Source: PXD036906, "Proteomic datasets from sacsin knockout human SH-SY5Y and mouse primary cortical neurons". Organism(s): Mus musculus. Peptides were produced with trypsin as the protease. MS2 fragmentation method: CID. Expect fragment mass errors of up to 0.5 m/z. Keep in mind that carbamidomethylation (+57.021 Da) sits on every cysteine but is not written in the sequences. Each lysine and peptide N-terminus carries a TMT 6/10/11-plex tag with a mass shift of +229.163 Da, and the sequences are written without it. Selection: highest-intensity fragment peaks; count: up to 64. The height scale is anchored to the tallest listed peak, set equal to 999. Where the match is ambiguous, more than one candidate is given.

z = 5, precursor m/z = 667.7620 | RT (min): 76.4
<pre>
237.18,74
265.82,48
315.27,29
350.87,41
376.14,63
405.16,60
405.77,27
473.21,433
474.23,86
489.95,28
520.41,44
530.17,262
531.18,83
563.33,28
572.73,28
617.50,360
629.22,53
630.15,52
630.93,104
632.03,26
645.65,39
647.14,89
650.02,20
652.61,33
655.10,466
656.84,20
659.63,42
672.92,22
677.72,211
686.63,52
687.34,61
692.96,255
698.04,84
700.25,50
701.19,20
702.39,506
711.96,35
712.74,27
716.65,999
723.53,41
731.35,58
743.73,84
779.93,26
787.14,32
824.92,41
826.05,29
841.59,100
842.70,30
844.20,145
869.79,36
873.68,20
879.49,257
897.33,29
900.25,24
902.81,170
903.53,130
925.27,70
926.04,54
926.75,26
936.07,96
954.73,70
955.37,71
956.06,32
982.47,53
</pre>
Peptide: TPPQRPPPQGCLQYILDCNGIAVGPK (secure, 99%)
Molecular formula: C142[13C]8H242N38[15N]2O41S2
Mass error: +0.1 ppm
Matched intensity: 20%
Residues whose order the peaks leave open: T1-Q13, I15-I21
Marked peaks: y1 at 376.14; y2 at 473.21; y2 13C at 474.23; y3 at 530.17; y3 13C at 531.18; y4 at 629.22; y5 at 700.25; y5 13C at 701.19; y12++ at 743.73; y13++ at 824.92; b13++ at 844.20